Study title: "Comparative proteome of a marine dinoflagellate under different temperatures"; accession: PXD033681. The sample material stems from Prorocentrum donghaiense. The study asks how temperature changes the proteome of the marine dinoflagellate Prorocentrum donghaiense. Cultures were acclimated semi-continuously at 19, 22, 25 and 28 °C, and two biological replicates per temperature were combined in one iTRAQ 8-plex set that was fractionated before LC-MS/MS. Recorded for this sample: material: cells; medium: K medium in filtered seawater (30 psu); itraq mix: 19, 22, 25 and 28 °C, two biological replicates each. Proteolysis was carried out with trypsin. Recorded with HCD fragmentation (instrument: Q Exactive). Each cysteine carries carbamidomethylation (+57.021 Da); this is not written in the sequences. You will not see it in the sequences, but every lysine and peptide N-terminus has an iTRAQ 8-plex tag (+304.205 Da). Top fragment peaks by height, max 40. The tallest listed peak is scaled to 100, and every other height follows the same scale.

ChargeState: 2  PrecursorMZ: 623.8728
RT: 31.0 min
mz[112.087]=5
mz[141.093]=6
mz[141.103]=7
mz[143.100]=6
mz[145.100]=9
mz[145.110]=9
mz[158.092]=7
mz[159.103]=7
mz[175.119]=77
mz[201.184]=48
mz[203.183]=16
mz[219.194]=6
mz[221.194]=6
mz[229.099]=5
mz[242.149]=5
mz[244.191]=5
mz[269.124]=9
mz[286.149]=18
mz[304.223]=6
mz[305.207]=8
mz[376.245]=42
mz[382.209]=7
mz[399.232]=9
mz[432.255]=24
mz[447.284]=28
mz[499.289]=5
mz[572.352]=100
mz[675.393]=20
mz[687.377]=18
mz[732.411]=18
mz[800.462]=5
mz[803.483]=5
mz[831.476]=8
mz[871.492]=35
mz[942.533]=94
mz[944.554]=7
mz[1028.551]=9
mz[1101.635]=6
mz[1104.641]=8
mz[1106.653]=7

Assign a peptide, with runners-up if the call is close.
AALDGVLQR
Probability: 0.99
Also possible: -

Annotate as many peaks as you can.
175.119 (y1+); 572.352 (y5+); 687.377 (y6+); 800.462 (y7+); 871.492 (y8+); 376.245 (b1+); 447.284 (b2+); 675.393 (b4+); 732.411 (b5+); 831.476 (b6+); 944.554 (b7+); 158.092 (y1-NH3+); 286.149 (y2-NH3+); 399.232 (y3-NH3+); 803.483 (a6+); 242.149 (int LQ); 112.087 (Imm-R-NH3)

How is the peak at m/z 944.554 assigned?
The signal at m/z 944.554 is annotated b7+: the first 7 residues (AALDGVL), charge 1+.